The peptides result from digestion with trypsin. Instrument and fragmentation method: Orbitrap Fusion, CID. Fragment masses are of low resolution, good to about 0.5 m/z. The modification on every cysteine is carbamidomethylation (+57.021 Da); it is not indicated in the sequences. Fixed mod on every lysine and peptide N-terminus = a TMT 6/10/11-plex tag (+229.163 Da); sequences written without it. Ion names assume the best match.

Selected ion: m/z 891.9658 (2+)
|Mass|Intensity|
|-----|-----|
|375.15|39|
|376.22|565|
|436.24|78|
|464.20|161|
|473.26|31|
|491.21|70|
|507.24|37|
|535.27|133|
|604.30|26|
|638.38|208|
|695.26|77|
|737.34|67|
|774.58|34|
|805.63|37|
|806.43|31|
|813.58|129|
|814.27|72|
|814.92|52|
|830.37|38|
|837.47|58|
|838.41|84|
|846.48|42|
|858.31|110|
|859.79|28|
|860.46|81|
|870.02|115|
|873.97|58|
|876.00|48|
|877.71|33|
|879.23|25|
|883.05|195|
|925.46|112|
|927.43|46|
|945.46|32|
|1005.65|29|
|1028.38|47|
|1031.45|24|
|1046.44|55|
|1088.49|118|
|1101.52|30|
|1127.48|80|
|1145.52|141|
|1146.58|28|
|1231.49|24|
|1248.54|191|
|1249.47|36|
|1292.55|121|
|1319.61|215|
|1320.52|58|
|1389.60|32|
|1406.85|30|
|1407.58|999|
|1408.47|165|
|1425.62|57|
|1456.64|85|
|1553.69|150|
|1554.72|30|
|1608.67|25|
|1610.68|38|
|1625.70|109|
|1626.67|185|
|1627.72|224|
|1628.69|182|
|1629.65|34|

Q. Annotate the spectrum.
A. y1 +K at 376.22 | y2 +D at 491.21 | y3 +F at 638.38 | y4 +V at 737.34 | y5 +T at 838.41 | y6 +S at 925.46 | y7 +Y at 1088.49 | y8 +C at 1248.54 | y9 +A at 1319.61 | y10 +H at 1456.64 | b2 +PH at 464.20 | b3 +A at 535.27 | b4 +C at 695.26 | b5 +Y at 858.31 | b6 +S at 945.46 | b7 +T at 1046.44 | b8 +V at 1145.52 | b9 +F at 1292.55 | b10 +D at 1407.58 | y2-H2O at 473.26 | y8-NH3 at 1231.49 | b6-H2O at 927.43 | b7-H2O at 1028.38 | b8-H2O at 1127.48 | b10-H2O at 1389.60 | a2 at 436.24 | a3 at 507.24 | a5 at 830.37 | prec-H2O^2+ at 883.05 | b8 iso1 at 1146.58 | y8 iso1 at 1249.47 | y9 iso1 at 1320.52 | b10 iso1 at 1408.47

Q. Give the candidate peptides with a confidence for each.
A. PHACYSTVFDK 0.99

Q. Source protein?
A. Albumin (ALB, P02769, Bos taurus), residues 389 to 399.